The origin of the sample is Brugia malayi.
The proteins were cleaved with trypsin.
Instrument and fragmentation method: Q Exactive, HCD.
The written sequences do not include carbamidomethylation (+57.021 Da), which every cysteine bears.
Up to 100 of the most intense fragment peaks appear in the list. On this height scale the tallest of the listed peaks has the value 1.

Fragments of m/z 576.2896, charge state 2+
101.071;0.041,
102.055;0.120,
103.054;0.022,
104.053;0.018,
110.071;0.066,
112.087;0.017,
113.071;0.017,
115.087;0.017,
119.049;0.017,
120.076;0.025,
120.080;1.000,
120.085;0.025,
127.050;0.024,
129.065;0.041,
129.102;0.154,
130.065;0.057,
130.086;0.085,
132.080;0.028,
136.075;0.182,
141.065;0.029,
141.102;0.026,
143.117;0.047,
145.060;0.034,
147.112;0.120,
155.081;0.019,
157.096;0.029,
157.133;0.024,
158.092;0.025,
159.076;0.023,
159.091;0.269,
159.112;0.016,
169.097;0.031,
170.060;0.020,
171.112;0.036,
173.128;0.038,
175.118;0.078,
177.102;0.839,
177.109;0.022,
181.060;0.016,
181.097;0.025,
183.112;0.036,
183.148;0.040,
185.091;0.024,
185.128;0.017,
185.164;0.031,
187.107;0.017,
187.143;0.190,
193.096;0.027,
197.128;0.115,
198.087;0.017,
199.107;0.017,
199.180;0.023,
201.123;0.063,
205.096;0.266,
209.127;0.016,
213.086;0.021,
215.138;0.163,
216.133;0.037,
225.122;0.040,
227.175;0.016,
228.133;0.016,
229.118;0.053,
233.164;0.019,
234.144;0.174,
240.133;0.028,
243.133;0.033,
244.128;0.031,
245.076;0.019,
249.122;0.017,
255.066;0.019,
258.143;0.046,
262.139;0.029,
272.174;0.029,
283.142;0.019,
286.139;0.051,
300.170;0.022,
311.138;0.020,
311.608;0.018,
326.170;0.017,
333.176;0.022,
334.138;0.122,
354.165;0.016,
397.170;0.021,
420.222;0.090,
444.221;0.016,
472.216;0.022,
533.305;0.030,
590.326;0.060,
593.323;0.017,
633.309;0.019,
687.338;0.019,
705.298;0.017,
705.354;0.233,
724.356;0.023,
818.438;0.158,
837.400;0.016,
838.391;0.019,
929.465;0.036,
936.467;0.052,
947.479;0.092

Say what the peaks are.
y1 147.11
y2 234.14
y3 420.22
y4 533.31
y5 590.33
y6 705.35
y7 818.44
y8 947.48
b2 205.10
b3 334.14
y1-H2O 129.10
y1-NH3 130.09
y2-H2O 216.13
y6-H2O 687.34
y8-H2O 929.47
a2 177.10
internal GL-CO 143.12
internal GL 171.11
internal LN[+0.9840]-CO 201.12
internal EL-CO 215.14
internal EL-H2O 225.12
internal LN[+0.9840] 229.12
internal EL 243.13
internal LW-CO 272.17
internal LN[+0.9840]G 286.14
internal LW 300.17
internal GLWS 444.22
internal N[+0.9840]GLW 472.22
imm(E) 102.06
imm(F) 120.08
imm(W) 159.09

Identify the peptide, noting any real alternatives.
1. GFELN[+0.9840]GLWSK, probability 99%

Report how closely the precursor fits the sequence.
The error is -1.1 ppm, given a calculated m/z of 576.2902.

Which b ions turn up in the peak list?
b2 and b3.

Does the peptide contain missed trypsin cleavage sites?
The peptide contains none.

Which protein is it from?
Bm3485 (Bm3485, A0A0H5SAF4), residues 475 to 484.